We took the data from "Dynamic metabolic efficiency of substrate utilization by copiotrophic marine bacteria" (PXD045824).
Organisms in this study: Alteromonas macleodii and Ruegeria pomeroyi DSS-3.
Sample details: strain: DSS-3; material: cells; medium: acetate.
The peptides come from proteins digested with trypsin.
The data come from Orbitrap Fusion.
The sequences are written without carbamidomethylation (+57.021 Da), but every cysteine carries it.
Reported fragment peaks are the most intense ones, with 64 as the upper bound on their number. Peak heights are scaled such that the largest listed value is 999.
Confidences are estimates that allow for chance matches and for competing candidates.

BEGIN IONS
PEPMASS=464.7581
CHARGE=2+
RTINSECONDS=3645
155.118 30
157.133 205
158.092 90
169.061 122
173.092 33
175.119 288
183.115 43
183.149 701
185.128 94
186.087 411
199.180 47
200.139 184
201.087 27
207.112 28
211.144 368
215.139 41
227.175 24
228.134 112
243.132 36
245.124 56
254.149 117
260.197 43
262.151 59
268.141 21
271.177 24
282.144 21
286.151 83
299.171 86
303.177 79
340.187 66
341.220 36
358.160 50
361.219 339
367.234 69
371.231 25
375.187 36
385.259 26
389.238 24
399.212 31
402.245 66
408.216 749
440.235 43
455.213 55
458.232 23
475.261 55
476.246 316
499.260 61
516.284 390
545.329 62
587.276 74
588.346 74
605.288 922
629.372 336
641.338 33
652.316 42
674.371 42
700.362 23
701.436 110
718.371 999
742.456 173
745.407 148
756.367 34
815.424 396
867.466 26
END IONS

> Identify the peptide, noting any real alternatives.
LPLEDVSR (99%)

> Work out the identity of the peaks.
y1-NH3+ at 158.092, y1+ at 175.119, a2+ at 183.149, b2+ at 211.144, internal LE-CO at 215.139, internal LE at 243.132, y2-NH3+ at 245.124, y2+ at 262.151, internal PLE at 340.187, internal LED at 358.160, y3+ at 361.219, y7-H2O++ at 399.212, y7++ at 408.216, internal PLED at 455.213, y4-H2O+ at 458.232, y4+ at 476.246, y5-H2O+ at 587.276, y5+ at 605.288, y6-H2O+ at 700.362, y6+ at 718.371, y7+ at 815.424
Further peaks fit a co-eluting peptide: ANLLNVQR, charge 2, m/z 464.27; its peaks: b2+ at 186.087, b3+ at 299.171, y2+ at 303.177, y3+ at 402.245, y4+ at 516.284, y5+ at 629.372, y6+ at 742.456